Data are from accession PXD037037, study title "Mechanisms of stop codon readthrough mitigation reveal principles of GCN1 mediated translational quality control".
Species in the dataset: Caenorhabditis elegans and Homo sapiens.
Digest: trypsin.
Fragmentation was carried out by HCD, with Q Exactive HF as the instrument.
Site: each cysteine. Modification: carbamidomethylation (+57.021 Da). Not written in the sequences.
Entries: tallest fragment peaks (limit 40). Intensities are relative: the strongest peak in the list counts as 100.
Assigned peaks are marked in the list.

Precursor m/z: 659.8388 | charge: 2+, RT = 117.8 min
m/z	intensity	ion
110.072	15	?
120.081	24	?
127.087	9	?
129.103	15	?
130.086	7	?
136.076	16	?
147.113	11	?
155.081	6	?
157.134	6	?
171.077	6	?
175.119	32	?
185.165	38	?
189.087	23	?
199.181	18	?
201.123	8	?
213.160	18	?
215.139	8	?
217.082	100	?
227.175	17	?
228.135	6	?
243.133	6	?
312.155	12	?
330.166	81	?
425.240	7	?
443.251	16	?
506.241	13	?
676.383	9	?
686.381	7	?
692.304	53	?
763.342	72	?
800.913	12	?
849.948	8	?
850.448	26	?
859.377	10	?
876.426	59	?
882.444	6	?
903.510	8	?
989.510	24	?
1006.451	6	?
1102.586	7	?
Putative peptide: no peptide assigned